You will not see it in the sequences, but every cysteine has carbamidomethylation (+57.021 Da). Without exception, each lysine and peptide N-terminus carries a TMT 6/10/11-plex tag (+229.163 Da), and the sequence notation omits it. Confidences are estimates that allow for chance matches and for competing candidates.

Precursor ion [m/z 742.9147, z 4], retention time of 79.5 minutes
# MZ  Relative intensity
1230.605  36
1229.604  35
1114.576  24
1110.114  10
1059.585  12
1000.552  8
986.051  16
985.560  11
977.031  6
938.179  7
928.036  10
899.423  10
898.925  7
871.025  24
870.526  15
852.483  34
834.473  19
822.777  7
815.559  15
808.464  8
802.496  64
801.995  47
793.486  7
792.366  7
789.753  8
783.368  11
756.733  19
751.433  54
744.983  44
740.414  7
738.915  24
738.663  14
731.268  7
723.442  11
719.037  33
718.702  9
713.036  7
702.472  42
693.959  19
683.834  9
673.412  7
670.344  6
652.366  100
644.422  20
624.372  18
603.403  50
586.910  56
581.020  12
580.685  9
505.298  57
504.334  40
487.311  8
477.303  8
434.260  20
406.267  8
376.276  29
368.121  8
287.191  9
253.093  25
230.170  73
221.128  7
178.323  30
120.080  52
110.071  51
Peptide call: GFAFVTFDDHDTVDKIVVQK - almost certain, 99%
Modifications: only the fixed ones | Formula: C129[13C]12H217N28[15N]3O38 | Bonds covered: 18 of 19 | Protein match: Heterogeneous nuclear ribonucleoprotein A3 (HNRNPA3, P51991) | Taxon: Homo sapiens | Residues whose order the peaks leave open: D11-T12
Peak identities: y1 376.28 | y2 504.33 | y3 603.40 | y4 702.47 | y5 815.56 | y6 2+ 586.91 | y7 2+ 644.42 | y8 2+ 693.96 | y10 2+ 802.00 | y11 2+ 870.53 | y11 3+ 580.69 | y12 2+ 928.04 | y13 2+ 985.56 | b1 287.19 | b2 434.26 | b3 505.30 | b4 652.37 | b5 751.43 | b6 852.48 | b8 1114.58 | b9 1229.60 | b10 2+ 683.83 | b14 2+ 898.93 | b15 3+ 718.70 | y2-NH3 487.31 | y10-NH3 2+ 793.49 | y13-NH3 2+ 977.03 | b6-H2O 834.47 | a2 406.27 | a3 477.30 | a4 624.37 | a5 723.44 | parent-NH3 4+ 738.66 | internal DH 253.09 | internal DDH 368.12 | internal TVDK 673.41 | imm H 110.07 | imm F 120.08 | intact tag 230.17 | y11 3+ isotope 581.02 | parent-NH3 4+ isotope 738.92 | y10 2+ isotope 802.50 | y11 2+ isotope 871.03 | b14 2+ isotope 899.42 | b9 isotope 1230.61

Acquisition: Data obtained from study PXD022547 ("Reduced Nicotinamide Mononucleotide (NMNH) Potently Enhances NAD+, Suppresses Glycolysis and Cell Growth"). The biological material was derived from Homo sapiens. Recorded for this sample: material: cultured cells. Protein cleavage by trypsin. The measurements used Orbitrap Fusion Lumos as the mass spectrometer and HCD for fragmentation.